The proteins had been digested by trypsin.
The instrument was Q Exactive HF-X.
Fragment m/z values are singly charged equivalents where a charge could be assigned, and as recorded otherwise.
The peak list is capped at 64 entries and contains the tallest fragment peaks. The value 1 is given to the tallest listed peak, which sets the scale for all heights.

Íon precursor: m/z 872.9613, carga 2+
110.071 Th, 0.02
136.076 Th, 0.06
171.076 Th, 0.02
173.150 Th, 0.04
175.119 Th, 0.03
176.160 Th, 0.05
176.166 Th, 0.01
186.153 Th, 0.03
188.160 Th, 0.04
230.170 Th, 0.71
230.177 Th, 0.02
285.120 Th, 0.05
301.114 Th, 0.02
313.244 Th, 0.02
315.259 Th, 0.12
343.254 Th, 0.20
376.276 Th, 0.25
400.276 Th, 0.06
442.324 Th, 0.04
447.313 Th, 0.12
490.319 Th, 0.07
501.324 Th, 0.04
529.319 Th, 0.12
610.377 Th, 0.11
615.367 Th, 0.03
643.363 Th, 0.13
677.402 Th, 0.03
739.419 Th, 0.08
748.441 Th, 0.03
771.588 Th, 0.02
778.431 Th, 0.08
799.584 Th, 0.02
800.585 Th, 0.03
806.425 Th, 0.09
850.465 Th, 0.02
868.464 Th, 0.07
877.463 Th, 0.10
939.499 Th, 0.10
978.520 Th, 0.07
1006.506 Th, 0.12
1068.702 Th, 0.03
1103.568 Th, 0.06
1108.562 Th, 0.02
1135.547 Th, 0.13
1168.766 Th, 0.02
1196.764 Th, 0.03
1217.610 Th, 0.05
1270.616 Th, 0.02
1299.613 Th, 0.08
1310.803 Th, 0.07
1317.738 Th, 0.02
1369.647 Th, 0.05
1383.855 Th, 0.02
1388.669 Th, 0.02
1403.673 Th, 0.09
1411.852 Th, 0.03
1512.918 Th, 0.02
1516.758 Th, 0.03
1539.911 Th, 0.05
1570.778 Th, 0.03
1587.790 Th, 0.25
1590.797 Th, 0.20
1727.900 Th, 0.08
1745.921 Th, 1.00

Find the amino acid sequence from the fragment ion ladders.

The neutral mass calculated from the precursor m/z 872.9613 and charge 2+ is 1743.908 Da.

The y series goes from the C-terminus, and its starting value is water plus a proton (19.018):
y1 376.276: +357.258 = K(+229.16)
y2 447.313: +71.037 = A
y3 610.377: +163.064 = Y
y4 739.419: +129.042 = E
y5 868.464: +129.045 = E
y6 939.499: +71.035 = A
Intact peptide (MH+) less the final y ion: 805.42 = unidentified residues

b ions in order from the N-terminus, measured from a proton (1.007):
b1 343.254: +342.247 = L/I with the terminal +229.16
b2 400.276: +57.022 = G
b3 529.319: +129.043 = E
b4 643.363: +114.044 = N
b5 806.425: +163.062 = Y
b6 877.463: +71.038 = A
b7 1006.506: +129.043 = E
b8 1135.547: +129.041 = E
b10 1369.647: +234.100 = perhaps A + Y, or F + S, or H + P (order unknown)
The last b ion falls 357.26 short of MH+ minus water, which corresponds to K(+229.16)

[+229.1629]-LGENYAEEYAK[+229.1629] matches; calculated mass 1743.909 Da. Caveat: nothing in these steps tells L from I.

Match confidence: very high
Assigned peaks: 136.076 is immonium Y; 230.170 is whole tag; 301.114 is internal GEN; 315.259 is a(1); 343.254 is b(1); 376.276 is y(1); 400.276 is b(2); 447.313 is y(2); 501.324 is a(3); 529.319 is b(3); 610.377 is y(3); 615.367 is a(4); 643.363 is b(4); 739.419 is y(4); 778.431 is a(5); 806.425 is b(5); 868.464 is y(5); 877.463 is b(6); 939.499 is y(6); 1006.506 is b(7); 1135.547 is b(8); 1369.647 is b(10)